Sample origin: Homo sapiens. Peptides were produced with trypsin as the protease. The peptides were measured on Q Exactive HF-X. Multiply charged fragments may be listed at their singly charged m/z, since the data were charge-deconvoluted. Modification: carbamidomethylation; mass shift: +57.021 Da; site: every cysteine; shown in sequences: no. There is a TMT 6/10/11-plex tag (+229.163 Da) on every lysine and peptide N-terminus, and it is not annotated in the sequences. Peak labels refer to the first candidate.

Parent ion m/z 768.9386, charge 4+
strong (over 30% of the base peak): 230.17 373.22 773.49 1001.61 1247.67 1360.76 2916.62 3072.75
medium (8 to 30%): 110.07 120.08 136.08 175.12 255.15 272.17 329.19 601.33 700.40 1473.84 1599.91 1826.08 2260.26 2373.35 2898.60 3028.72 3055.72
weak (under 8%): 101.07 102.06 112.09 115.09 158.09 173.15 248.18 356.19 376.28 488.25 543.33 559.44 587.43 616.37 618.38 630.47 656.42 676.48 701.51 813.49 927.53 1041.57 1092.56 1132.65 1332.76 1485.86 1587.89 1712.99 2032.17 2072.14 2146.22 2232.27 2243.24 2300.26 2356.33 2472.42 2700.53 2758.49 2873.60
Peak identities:
- y1 +R, 175.12
- y2 +P, 272.17
- y3 +T, 373.22
- y4 +D, 488.25
- y5 +I, 601.33
- y6 +V, 700.40
- y7 +L, 813.49
- y8 +N, 927.53
- y9 +N, 1041.57
- y11 +SK, 1485.86
- y12 +N, 1599.91
- y13 +L, 1712.99
- y14 +L, 1826.08
- y16 +MD, 2072.14
- y18 +LD, 2300.26
- b1 +K, 587.43
- b3 +AD, 773.49
- b5 +LD, 1001.61
- b6 +M, 1132.65
- b7 +D, 1247.67
- b8 +L, 1360.76
- b9 +L, 1473.84
- b10 +N, 1587.89
- b12 +SK, 2032.17
- b13 +N, 2146.22
- b14 +N, 2260.26
- b15 +L, 2373.35
- b16 +V, 2472.42
- b18 +ID, 2700.53
- y1-NH3, 158.09
- y2-NH3, 255.15
- y3-NH3, 356.19
- b14-NH3, 2243.24
- b15-NH3, 2356.33
- a1, 559.44
- a2, 630.47
- a8, 1332.76
- a14, 2232.27
- precursor, 3072.75
- imm R-NH3, 112.09
- intact tag, 230.17
Proposed peptides:
* KADLDMDLLNSKNNLVIDTPR [99%]
Modified residues: only the fixed ones; Calculated mass: 3071.7258 Da; Matched intensity: 79%; Cleavages seen: 17 of 20; Organism: Homo sapiens; Order not shown by the fragments: A2-D3, L4-D5, S11-K12